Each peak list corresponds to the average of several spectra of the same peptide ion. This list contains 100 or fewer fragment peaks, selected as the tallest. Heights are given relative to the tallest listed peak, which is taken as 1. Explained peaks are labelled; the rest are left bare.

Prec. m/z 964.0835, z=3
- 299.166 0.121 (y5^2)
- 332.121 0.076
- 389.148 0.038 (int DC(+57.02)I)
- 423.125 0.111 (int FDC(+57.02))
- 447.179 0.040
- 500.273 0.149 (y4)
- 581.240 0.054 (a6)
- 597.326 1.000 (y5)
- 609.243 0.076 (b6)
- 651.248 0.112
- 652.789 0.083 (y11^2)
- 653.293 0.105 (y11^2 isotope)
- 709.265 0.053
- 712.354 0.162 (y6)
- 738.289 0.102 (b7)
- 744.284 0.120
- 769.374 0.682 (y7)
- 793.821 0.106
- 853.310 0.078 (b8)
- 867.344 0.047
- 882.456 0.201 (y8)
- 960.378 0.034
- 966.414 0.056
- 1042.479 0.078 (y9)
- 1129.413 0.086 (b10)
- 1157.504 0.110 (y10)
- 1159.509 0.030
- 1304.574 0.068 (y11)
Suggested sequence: SGYTAEEDFETADAVFDC(+57.02)IGDPPEVR
Probability: 90%
Chemical formula: C124H180N30O48S

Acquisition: organism=Zea mays. How were the ions fragmented? By CID.